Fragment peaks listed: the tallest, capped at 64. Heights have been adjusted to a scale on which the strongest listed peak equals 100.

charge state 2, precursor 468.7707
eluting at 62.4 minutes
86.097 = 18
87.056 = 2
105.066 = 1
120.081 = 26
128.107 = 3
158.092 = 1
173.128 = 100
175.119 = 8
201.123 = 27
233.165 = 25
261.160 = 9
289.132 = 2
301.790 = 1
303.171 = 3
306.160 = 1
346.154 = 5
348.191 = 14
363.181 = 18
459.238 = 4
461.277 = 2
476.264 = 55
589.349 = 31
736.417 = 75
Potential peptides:
  SIFIIGMR - 99%
Modifications: none
Molecular formula: C43H73N11O10S
Monoisotopic mass: 935.5263 Da
Precursor error: +0.6 ppm
Intensity explained: 98%
Cleavages seen: 6 of 7
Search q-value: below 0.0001
Organism: Sordaria macrospora
Measured neutral mass: 935.527 Da
Fragment matches:
86.097 = 18 [immonium L/I]
87.056 = 2 [unknown]
105.066 = 1 [unknown]
120.081 = 26 [immonium F]
128.107 = 3 [unknown]
158.092 = 1 [y1-NH3]
173.128 = 100 [a2]
175.119 = 8 [y1]
201.123 = 27 [b2]
233.165 = 25 [internal IF-CO]
261.160 = 9 [internal IF]
289.132 = 2 [y2-NH3]
301.790 = 1 [unknown]
303.171 = 3 [unknown]
306.160 = 1 [y2]
346.154 = 5 [y3-NH3]
348.191 = 14 [b3]
363.181 = 18 [y3]
459.238 = 4 [y4-NH3]
461.277 = 2 [b4]
476.264 = 55 [y4]
589.349 = 31 [y5]
736.417 = 75 [y6]

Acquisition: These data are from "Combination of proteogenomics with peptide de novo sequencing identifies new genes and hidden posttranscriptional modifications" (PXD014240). The biological source of the sample is Sordaria macrospora. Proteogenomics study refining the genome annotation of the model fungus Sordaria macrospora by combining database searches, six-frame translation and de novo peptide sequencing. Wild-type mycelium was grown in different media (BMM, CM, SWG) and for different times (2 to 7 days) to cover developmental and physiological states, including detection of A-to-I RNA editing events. Sample conditions: strain: R19027 (wild type); genotype: wild type; genome: PRJNA391581; material: mycelium; time: 7 days; medium: BMM liquid medium; method: trypsin digestion, pH 8. The proteins were cleaved with trypsin.